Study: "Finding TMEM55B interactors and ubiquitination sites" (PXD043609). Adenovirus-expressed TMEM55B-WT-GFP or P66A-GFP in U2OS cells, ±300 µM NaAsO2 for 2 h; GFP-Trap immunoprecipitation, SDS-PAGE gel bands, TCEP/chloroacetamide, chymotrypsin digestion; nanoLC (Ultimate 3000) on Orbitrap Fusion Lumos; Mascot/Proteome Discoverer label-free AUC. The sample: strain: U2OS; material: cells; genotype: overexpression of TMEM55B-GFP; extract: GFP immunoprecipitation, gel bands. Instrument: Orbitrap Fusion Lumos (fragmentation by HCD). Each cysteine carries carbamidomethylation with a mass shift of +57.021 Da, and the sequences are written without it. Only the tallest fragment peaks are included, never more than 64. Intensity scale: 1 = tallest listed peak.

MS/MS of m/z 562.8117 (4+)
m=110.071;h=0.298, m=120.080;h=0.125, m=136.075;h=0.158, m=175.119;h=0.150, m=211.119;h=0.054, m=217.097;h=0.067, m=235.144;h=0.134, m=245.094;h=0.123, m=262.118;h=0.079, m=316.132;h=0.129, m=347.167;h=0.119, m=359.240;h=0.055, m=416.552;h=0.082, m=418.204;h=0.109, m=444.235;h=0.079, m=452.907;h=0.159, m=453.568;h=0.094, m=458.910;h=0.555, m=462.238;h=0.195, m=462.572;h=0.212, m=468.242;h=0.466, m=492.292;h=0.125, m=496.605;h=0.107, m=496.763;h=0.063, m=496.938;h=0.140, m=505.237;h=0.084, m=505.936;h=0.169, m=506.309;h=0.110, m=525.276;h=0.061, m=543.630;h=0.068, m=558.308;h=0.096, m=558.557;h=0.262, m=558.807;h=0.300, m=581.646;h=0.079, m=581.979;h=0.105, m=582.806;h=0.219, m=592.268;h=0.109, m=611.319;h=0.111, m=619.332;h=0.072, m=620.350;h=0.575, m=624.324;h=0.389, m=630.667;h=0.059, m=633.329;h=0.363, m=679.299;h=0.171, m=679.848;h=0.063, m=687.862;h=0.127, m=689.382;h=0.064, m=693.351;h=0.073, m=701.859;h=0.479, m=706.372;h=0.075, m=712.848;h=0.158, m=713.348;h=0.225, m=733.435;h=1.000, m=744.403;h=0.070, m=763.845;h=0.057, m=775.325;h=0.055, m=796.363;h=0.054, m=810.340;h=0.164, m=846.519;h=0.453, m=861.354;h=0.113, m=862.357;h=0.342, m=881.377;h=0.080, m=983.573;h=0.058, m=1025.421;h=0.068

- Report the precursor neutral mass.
  From (m/z − 1.00728) × 4 we get 2247.218 Da.

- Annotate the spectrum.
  {"175.119": "y1 +R", "359.240": "y3 +AL", "506.309": "y4 +F", "620.350": "y5 +N", "733.435": "y6 +L", "846.519": "y7 +I", "983.573": "y8 +H", "492.292": "y8²⁺", "496.763": "b8²⁺", "582.806": "b10²⁺ +TA", "633.329": "b11²⁺ +T", "701.859": "b12²⁺ +H", "468.242": "b12³⁺", "505.936": "b13³⁺ +I", "543.630": "b14³⁺ +L", "581.646": "b15³⁺ +N", "630.667": "b16³⁺ +F", "624.324": "b11-H2O²⁺", "693.351": "b12-NH3²⁺", "558.308": "p-H2O⁴⁺", "558.557": "p-NH3⁴⁺", "262.118": "internal NF", "110.071": "immonium H", "120.080": "immonium F", "558.807": "p-NH3⁴⁺ iso1", "581.979": "b15³⁺ iso1"}

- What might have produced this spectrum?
  RRPIMSNHTATHILNFALR
Reliability: 99%

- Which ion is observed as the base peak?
  The ion observed at m/z 733.435 is y6. It represents the last 6 residues (LNFALR), charge 1+.

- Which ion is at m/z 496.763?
  The ion observed at m/z 496.763 is b8²⁺. It represents the first 8 residues (RRPIMSNH), charge 2+.